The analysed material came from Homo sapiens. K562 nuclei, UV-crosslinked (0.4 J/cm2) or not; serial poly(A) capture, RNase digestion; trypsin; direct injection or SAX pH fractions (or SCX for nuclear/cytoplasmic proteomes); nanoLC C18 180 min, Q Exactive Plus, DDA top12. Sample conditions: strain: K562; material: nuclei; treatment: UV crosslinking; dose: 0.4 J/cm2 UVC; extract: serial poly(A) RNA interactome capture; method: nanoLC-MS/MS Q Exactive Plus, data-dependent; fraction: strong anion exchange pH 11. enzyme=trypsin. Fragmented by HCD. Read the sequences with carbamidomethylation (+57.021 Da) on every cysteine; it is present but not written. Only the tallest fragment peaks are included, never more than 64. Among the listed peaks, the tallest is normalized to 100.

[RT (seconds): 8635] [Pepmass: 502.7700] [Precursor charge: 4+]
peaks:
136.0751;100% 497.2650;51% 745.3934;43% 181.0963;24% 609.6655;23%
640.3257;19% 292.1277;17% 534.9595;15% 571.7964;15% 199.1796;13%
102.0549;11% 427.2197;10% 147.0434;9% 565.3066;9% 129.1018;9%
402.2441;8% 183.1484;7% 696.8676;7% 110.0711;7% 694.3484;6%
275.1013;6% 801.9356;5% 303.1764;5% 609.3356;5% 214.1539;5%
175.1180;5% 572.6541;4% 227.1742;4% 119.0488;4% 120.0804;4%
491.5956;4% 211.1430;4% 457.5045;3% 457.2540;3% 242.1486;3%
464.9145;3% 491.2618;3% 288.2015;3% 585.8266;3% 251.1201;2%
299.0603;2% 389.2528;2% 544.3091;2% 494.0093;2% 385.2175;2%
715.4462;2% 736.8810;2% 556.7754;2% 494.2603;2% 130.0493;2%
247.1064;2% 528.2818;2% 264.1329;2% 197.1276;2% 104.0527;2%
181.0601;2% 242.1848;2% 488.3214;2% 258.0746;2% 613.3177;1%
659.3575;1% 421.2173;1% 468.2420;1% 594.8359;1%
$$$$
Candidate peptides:
1. YQILPLHSQIPREEQR picked at isotope +1 - 90%
Molecular formula: C89H143N27O26
Calculated monoisotopic mass: 2006.0698 Da
Matched intensity: 70%
Bonds covered: 9 of 15
Source protein: ATP-dependent RNA helicase A (DHX9, Q08211)
Position in protein: 681-696
Taxon: Homo sapiens
Order taken from the database: Y1-Q2, Q9-E14
Peak annotations: [(102.0549, "imm E"), (110.0711, "imm H"), (136.0751, "imm Y"), (175.1180, "y1"), (183.1484, "internal-LP-28"), (199.1796, "internal-IL-28"), (211.1430, "internal-LP"), (214.1539, "internal-QI-28"), (227.1742, "internal-IL"), (242.1486, "internal-QI"), (264.1329, "a2"), (275.1013, "b2-17"), (292.1277, "b2"), (303.1764, "y2"), (427.2197, "y10^3+"), (464.9145, "y11^3+"), (497.2650, "y12^3+"), (528.2818, "y8^2+"), (534.9595, "y13^3+"), (571.7964, "y9^2+"), (572.6541, "y14^3+"), (640.3257, "y10^2+"), (696.8676, "y11^2+"), (736.8810, "y12-17^2+"), (745.3934, "y12^2+"), (801.9356, "y13^2+")]